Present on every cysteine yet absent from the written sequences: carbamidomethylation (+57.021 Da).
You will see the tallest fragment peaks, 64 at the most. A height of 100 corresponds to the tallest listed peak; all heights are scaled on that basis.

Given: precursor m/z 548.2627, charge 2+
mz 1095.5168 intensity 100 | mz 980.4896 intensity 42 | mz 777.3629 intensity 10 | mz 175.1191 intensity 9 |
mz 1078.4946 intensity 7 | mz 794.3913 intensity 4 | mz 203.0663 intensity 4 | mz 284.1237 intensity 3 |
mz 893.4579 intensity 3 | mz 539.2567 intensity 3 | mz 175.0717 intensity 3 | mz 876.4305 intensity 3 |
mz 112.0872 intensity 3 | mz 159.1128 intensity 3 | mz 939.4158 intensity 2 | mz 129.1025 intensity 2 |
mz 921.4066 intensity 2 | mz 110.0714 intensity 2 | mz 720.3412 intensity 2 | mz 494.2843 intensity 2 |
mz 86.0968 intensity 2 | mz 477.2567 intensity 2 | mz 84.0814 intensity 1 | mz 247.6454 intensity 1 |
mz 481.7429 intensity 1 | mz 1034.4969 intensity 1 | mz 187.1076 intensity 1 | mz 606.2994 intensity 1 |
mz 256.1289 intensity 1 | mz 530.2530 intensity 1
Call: DSVGNEYRR (0.99)
Chemical formula: C44H70N16O17
Calculated mass: 1094.5105 Da
Precursor mass error: +0.3 ppm
Intensity explained: 91%
Bond coverage: 5 of 8
Protein match: Endoplasmic reticulum vesicle protein 25 (ERV25, P54837)
Order taken from the database: G4-E6, Y7-R8
What each peak is: [(112.09, "immonium R-17"), (159.11, "internal SV-28"), (175.07, "a2"), (175.12, "y1"), (187.11, "internal SV"), (203.07, "b2"), (284.12, "b3-18"), (477.26, "y3-17"), (481.74, "y8-18^2"), (494.28, "y3"), (539.26, "precursor-18^2"), (606.30, "y4-17"), (720.34, "y5-17"), (777.36, "y6-17"), (794.39, "y6"), (876.43, "y7-17"), (893.46, "y7"), (921.41, "b8"), (980.49, "y8"), (1095.52, "precursor")]

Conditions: The study covers Chlamydomonas reinhardtii and Saccharomyces cerevisiae. The sample: material: cell lysate; medium: full medium with 2% glucose; extract: GFP-Trap co-immunoprecipitation, on-bead tryptic digest. The digestion used trypsin. Spectra from Q Exactive HF. Peaks come from MaxQuant's processed lists, in which most multiply charged fragments are given as 1+.